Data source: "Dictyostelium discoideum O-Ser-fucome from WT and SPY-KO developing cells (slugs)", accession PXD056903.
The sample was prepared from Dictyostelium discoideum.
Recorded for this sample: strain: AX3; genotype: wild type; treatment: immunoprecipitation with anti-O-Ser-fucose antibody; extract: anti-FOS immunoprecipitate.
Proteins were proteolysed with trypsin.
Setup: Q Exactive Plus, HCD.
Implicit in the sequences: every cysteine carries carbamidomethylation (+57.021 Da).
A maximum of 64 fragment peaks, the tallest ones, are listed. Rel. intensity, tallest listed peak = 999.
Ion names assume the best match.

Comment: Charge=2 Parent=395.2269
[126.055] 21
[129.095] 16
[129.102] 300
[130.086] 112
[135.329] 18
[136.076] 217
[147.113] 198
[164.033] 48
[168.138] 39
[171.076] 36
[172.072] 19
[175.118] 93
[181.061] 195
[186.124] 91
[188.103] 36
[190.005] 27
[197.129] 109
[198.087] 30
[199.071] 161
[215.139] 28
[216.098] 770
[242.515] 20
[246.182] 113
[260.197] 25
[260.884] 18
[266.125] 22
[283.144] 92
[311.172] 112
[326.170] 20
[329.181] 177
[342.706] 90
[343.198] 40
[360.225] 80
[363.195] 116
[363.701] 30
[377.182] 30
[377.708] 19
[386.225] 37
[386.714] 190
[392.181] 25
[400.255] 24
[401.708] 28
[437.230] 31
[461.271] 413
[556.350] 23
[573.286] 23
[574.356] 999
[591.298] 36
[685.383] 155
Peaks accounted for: 147.11 [y1+ +K] | 246.18 [y2+ +V] | 360.23 [y3+ +N] | 461.27 [y4+ +T] | 574.36 [y5+ +I] | 216.10 [b2+ +SQ] | 329.18 [b3+ +I] | 129.10 [y1-H2O+] | 130.09 [y1-NH3+] | 343.20 [y3-NH3+] | 556.35 [y5-H2O+] | 685.38 [y6-NH3+] | 342.71 [y6-H2O++] | 198.09 [b2-H2O+] | 199.07 [b2-NH3+] | 311.17 [b3-H2O+] | 188.10 [a2+] | 386.23 [parent-H2O++] | 386.71 [parent-NH3++] | 197.13 [internal IT-H2O] | 215.14 [internal IT]
Assignment: SQITNVK - firm
Chemical formula: C33H60N10O12 | Theoretical neutral mass: 788.4392 Da | Precursor mass error: +0.0 ppm | Share of listed intensity explained: 75% | Taxon: Dictyostelium discoideum | Stretches of unproven order: S1-Q2